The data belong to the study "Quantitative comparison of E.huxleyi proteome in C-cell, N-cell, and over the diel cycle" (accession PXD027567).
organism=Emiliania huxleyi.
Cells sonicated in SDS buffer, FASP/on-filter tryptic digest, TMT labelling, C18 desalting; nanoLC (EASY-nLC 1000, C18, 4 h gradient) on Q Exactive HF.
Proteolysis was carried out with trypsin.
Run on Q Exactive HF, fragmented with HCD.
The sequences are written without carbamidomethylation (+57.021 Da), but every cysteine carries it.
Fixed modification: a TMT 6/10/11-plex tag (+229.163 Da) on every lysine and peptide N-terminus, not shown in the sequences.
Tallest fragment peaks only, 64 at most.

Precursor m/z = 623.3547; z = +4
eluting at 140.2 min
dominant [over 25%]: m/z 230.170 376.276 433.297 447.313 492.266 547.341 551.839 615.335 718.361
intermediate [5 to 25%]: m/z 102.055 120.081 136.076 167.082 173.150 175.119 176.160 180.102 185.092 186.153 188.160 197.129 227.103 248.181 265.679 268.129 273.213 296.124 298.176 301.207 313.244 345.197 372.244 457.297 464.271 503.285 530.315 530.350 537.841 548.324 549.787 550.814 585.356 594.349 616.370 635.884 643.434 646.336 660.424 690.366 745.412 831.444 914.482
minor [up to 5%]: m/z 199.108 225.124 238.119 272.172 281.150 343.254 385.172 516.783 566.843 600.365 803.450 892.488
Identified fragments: 376.28 y1+ +K; 447.31 y2+ +A; 594.35 y3+ +M(+15.99); 646.34 y10++; 301.21 b1+ +A; 372.24 b2+ +A; 503.29 b3+ +M; 616.37 b4+ +L; 745.41 b5+ +E; 551.84 b6++ +K; 600.37 b7++ +P; 635.88 b8++ +A; 892.49 b13++; 530.35 y3-CH4SO+; 643.43 y4-CH4SO+; 273.21 a1+; 385.17 PSAE internal; 102.06 imm(E); 230.17 intact tag
Top hit: AAMLEKPAPSAEELM(+15.99)AK
Confidence: high
Other possibilities: none close
Chemical formula: C101[13C]12H191N22[15N]3O32S2
Explained intensity: 43%
Bond coverage: 12 of 16
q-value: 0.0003
Source protein: Transketolase (EMIHUDRAFT_437959, R1DMT8)
Position in protein: 365-381
Species: Emiliania huxleyi